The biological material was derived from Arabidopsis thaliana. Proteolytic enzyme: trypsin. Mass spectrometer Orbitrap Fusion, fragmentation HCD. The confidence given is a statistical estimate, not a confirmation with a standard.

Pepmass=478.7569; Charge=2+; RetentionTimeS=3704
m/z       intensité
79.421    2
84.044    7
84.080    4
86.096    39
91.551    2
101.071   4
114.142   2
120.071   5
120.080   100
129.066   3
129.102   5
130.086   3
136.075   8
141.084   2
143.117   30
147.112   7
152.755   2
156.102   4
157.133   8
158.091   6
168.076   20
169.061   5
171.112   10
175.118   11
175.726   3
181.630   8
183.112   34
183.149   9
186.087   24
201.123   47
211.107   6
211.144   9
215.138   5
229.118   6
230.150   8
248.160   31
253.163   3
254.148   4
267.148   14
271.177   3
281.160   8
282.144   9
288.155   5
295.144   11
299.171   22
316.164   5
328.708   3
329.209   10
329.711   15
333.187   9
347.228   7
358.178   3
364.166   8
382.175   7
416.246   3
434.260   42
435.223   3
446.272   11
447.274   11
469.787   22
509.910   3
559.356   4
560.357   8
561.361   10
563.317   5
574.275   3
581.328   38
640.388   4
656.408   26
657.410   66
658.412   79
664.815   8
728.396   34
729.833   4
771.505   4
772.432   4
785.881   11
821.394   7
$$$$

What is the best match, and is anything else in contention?
EVFFSVTK (firm)

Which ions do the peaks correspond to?
84.044  Imm-E-H2O
84.080  Imm-K-NH3
120.080  Imm-F
129.102  y1-H2O
130.086  y1-NH3
147.112  y1
201.123  a2
211.107  b2-H2O
229.118  b2
230.150  y2-H2O
248.160  y2
288.155  int. SVT
347.228  y3
358.178  b3-H2O
364.166  int. FFS-H2O
382.175  int. FFS
416.246  y4-H2O
434.260  y4
435.223  int. FSVT
563.317  y5-H2O
581.328  y5
728.396  y6

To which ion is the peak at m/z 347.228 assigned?
The identity of the m/z 347.228 peak is y3: the last 3 residues (VTK), charge 1+.